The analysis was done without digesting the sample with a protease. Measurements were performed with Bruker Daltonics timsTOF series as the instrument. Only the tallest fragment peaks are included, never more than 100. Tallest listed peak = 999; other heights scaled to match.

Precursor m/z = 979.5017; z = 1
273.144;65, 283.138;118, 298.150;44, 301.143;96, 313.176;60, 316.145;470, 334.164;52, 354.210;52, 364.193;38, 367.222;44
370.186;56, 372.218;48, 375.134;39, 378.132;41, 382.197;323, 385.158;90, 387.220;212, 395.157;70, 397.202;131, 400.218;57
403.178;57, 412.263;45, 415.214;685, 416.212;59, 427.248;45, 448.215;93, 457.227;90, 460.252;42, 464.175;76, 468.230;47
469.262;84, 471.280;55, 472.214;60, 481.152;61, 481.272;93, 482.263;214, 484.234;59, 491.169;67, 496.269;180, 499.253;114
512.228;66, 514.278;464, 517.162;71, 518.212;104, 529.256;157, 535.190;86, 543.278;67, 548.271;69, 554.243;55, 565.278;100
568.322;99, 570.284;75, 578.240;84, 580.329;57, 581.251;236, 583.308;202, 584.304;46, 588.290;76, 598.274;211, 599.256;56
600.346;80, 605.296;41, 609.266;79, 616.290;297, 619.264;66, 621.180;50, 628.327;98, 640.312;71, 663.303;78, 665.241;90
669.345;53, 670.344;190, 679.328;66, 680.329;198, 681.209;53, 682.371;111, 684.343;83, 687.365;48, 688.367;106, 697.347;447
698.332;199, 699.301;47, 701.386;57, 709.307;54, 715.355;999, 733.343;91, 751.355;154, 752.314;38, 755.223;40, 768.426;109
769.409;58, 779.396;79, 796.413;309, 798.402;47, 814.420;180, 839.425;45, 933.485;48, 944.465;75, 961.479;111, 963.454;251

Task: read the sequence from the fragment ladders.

Converting the precursor at m/z 979.5017 (1+) to neutral mass gives 978.494 Da.

From a start of one proton (1.007), the b ions read from the N-terminal end:
b ion 316.145: +315.138 = a gap that could be E + W
b ion 415.214: +99.069 = V
b ion 514.278: +99.064 = V
b ion 628.327: +114.049 = N
b ion 715.355: +87.028 = S
b ion 814.420: +99.065 = V
Difference between MH+ less water and the last b ion: 147.07 = F

The steps fix <gap 315.138>VVNSVF, where a mass stands for residues that they leave open.

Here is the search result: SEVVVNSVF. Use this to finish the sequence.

The gap of 315.138 is SEV, calculated 315.143.
The whole peptide comes to 978.502 Da, against 978.494 measured.

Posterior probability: 99%
Fragment matches:
283.138 → internal VNS-H2O
301.143 → internal VNS
316.145 → b3
387.220 → a4
397.202 → b4-H2O
400.218 → internal VVNS
415.214 → b4
416.212 → b4 isotope
427.248 → internal EVVV
448.215 → y4-H2O
496.269 → b5-H2O
514.278 → b5
548.271 → y5-NH3
565.278 → y5
628.327 → b6
687.365 → a7
697.347 → b7-H2O
698.332 → b7-NH3
715.355 → b7
796.413 → b8-H2O
814.420 → b8
961.479 → p-H2O